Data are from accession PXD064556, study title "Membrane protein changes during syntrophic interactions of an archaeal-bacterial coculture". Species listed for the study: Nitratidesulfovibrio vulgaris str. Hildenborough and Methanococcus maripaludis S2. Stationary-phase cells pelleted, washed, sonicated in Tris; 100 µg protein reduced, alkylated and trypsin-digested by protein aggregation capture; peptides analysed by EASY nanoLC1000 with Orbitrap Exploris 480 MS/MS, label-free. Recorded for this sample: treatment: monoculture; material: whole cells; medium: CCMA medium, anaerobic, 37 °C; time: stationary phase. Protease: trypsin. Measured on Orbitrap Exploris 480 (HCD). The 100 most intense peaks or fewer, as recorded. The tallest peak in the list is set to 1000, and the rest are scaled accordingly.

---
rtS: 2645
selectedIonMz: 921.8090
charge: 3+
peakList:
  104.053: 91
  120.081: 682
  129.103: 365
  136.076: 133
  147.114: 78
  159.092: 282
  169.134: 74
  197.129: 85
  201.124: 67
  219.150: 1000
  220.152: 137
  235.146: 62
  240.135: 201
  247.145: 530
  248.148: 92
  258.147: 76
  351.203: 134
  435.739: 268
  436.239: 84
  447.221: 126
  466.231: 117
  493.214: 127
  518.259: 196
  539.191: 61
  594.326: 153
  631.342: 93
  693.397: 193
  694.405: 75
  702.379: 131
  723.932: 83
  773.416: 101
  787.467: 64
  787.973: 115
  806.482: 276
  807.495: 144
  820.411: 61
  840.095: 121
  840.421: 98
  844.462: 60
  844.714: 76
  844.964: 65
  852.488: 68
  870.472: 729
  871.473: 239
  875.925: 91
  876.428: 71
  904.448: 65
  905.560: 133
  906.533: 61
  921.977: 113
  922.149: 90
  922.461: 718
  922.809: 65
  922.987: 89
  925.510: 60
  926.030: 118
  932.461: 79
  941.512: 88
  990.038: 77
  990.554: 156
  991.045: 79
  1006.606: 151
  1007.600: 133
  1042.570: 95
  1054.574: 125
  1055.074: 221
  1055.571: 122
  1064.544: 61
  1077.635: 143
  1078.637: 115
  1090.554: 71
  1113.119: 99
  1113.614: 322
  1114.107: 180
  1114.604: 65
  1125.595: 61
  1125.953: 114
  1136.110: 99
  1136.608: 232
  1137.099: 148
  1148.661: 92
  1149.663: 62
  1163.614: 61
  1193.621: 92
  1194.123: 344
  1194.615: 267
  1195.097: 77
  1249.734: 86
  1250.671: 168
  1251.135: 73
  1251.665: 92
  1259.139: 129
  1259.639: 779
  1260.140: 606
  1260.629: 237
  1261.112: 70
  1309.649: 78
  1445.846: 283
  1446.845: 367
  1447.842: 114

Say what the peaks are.
* 147.114 = y1
* 351.203 = y3
* 466.231 = y4
* 594.326 = y5
* 693.397 = y6
* 806.482 = y7
* 905.560 = y8
* 1006.606 = y9
* 1077.635 = y10
* 1148.661 = y11
* 1249.734 = y12
* 1445.846 = y14
* 787.467 = y15(2+)
* 990.038 = y18(2+)
* 1054.574 = y19(2+)
* 1136.110 = y20(2+)
* 1193.621 = y21(2+)
* 1259.139 = y22(2+)
* 247.145 = b2
* 493.214 = b4
* 129.103 = y1-H2O
* 219.150 = a2
* 104.053 = imm(M)
* 120.081 = imm(F)
* 136.076 = imm(Y)
* 220.152 = a2+i
* 248.148 = b2+i
* 694.405 = y6+i
* 787.973 = y15(2+)+i
* 1055.074 = y19(2+)+i
* 1055.571 = y19(2+)+2i
* 1078.637 = y10+i
* 1136.608 = y20(2+)+i
* 1149.663 = y11+i
* 1446.845 = y14+i
* 1447.842 = y14+2i

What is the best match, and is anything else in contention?
FVMDYEEFEKPVTAATVLVKDGFK (99%)

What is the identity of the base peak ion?
For m/z 219.150, the assignment is a2: the first 2 residues (FV), charge 1+, minus CO.

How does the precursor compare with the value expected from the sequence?
Calculated m/z: 921.8032; error: +6.3 ppm.